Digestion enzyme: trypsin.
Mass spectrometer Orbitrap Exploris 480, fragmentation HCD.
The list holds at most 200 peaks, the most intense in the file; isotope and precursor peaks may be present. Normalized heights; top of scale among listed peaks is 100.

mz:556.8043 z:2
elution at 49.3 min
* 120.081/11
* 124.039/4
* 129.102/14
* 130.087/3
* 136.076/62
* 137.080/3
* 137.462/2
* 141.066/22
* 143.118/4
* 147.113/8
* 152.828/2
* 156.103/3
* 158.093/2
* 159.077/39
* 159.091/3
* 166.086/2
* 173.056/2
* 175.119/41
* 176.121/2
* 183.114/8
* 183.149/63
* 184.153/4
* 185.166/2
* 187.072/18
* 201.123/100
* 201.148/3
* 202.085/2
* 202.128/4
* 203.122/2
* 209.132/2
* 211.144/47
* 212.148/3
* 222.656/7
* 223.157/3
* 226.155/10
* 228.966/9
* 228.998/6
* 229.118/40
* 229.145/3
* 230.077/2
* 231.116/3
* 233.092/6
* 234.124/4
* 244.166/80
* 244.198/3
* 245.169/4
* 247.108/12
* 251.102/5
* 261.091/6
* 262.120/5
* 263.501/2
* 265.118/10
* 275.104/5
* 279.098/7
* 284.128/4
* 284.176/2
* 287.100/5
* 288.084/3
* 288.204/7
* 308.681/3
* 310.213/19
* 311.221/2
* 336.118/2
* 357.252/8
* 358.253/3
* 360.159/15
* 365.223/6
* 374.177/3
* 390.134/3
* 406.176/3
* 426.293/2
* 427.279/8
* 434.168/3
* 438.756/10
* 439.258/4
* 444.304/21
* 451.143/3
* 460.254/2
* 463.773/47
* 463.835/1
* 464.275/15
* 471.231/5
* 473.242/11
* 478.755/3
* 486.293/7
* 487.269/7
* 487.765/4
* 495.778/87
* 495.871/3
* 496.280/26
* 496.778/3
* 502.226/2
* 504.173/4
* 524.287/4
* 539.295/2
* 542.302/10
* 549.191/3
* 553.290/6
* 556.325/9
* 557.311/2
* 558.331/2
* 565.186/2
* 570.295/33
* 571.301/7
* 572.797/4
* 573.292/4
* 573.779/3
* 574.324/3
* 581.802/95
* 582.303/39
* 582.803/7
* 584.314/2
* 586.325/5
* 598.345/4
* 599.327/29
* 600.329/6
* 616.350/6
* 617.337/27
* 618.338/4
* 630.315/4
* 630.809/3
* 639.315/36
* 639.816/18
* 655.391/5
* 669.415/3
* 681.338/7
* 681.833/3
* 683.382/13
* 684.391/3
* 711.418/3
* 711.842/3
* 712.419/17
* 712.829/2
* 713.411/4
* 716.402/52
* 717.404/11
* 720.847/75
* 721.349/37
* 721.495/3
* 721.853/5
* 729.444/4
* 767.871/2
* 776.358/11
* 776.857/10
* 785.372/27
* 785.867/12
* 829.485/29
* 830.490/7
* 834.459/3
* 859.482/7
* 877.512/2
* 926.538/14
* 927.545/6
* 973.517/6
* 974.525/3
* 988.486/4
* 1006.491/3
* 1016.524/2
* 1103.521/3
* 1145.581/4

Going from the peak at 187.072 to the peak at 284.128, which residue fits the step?
The peaks are 97.056 apart, matching proline (P) with residue mass 97.053.

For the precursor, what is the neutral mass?
Using (m/z − 1.00728) × 2, the mass is 1111.594 Da.

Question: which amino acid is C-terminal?
The residue is lysine (K).

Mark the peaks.
129.102 y1-H2O+, 130.087 y1-NH3+, 147.113 y1+, 159.077 a2+, 187.072 b2+, 226.155 y2-H2O+, 244.166 y2+, 245.169 y2+ iso1, 284.128 b3+, 310.213 int(PLV), 357.252 y3+, 358.253 y3+ iso1, 360.159 int(VME), 374.177 int(MEI), 439.258 int(EPLV), 463.773 y8++, 464.275 y8++ iso1, 471.231 int(MEIP), 473.242 int(LVME), 486.293 y4+, 570.295 int(PLVME), 571.301 int(PLVME) iso1, 599.327 y5-H2O+, 600.329 y5-H2O+ iso1, 617.337 y5+, 618.338 y5+ iso1, 683.382 int(PLVMEI), 684.391 int(PLVMEI) iso1, 716.402 y6+, 717.404 y6+ iso1, 829.485 y7+, 830.490 y7+ iso1, 926.538 y8+, 927.545 y8+ iso1

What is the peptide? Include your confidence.
GEPLVMEIPK, 99%

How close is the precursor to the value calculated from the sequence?
By calculation the m/z is 556.8046, which means an error of -0.6 ppm.